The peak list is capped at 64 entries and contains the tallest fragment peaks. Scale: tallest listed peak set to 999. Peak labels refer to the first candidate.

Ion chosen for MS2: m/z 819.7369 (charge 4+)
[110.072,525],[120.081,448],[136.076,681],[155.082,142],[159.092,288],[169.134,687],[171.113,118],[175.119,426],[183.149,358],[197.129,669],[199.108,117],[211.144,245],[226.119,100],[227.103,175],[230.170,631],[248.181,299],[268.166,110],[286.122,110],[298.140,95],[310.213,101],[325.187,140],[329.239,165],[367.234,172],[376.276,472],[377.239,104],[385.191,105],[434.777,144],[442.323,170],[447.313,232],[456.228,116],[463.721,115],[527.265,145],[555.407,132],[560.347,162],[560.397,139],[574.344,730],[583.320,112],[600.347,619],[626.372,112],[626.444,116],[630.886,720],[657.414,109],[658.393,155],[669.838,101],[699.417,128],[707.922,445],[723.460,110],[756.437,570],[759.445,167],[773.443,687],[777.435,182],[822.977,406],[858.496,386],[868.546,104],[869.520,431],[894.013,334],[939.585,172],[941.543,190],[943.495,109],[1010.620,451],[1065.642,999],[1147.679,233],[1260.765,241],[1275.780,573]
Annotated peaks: 175.119 y1 +R, 600.347 y5, 699.417 y6 +V, 756.437 y7 +G, 869.520 y8 +I, 1065.642 y10 +PV, 1275.780 y12 +PL, 329.239 b1 +(tmt)-V, 442.323 b2 +I, 555.407 b3 +I, 626.444 b4 +A, 868.546 b8, 939.585 b9 +A, 1010.620 b10 +A, 1147.679 b11 +H, 574.344 b11++, 1260.765 b12 +L, 630.886 b12++, 707.922 b14++ +PG, 773.443 b15++ +M, 822.977 b16++ +V, 858.496 b17++ +A, 894.013 b18++ +A, 583.320 y5-NH3, 941.543 b19-H2O++, 155.082 int(PG), 169.134 int(PV-CO), 171.113 int(VA), 183.149 int(LP-CO), 197.129 int(PV), 199.108 int(TP), 211.144 int(LP), 268.166 int(LPG), 286.122 int(PGM), 310.213 int(LPV), 325.187 int(PVQ), 367.234 int(PVIG), 385.191 int(PGMV), 456.228 int(PGMVA), 527.265 int(PGMVAA), 110.072 Imm-H, 230.170 tag ion
Interpretation: (tmt)-VIIAGAGGAAHLPGMVAALTPLPVIGVPVQTR [99%]
Modified residues: a TMT 6/10/11-plex tag on the N-terminus | Elemental formula: C147[13C]4H256N39[15N]O38S | Precursor error: +0.9 ppm | Share of listed intensity explained: 76% | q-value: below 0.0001 | Precursor neutral mass: 3274.918 Da

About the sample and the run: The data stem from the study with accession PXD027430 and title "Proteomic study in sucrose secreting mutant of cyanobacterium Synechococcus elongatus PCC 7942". This one is from Synechococcus elongatus PCC 7942 = FACHB-805. The sample: strain: PCC 7942. Proteolysis: trypsin. The experiment used Q Exactive HF as its mass spectrometer.